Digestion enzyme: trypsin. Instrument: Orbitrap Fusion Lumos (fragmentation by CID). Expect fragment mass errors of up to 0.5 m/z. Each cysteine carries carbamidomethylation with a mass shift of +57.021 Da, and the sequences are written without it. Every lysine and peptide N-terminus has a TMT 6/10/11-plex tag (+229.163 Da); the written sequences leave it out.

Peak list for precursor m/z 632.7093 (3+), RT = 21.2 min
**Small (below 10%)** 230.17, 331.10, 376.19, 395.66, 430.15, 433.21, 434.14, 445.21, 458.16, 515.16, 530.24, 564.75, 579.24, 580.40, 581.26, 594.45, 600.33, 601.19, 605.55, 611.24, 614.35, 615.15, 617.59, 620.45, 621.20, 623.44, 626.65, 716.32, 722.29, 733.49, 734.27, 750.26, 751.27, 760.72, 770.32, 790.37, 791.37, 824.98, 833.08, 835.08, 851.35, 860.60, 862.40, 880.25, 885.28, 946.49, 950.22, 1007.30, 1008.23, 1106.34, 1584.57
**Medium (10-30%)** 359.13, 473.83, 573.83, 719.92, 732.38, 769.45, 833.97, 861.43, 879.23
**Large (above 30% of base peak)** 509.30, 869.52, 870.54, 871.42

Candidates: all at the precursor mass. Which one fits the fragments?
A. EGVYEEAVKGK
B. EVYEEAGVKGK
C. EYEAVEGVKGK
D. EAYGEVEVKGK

Choose B, EVYEEAGVKGK. Compare the matched b and y ions: 12 for A, 21 for B, 16 for C and 14 for D.

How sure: 0.99
Assigned peaks:
m/z 509.30: y6^2
m/z 769.45: y10^2
m/z 719.92: y9^2
m/z 573.83: y7^2
m/z 879.23: b5
m/z 732.38: b9^2
m/z 473.83: y5^2
m/z 359.13: b1
m/z 750.26: b4
m/z 433.21: y2
m/z 458.16: b2
m/z 626.65: parent-H2O^3
m/z 395.66: y3^2
m/z 790.37: y3
m/z 621.20: b3
m/z 445.21: y4^2
m/z 880.25: b5 isotope
m/z 1007.30: b7
m/z 950.22: b6
m/z 1106.34: b8
m/z 331.10: a1
m/z 751.27: b4 isotope
m/z 564.75: y7-H2O^2
m/z 791.37: y3 isotope
m/z 430.15: a2
m/z 946.49: y5
m/z 376.19: y1
m/z 1008.23: b7 isotope
m/z 434.14: y2 isotope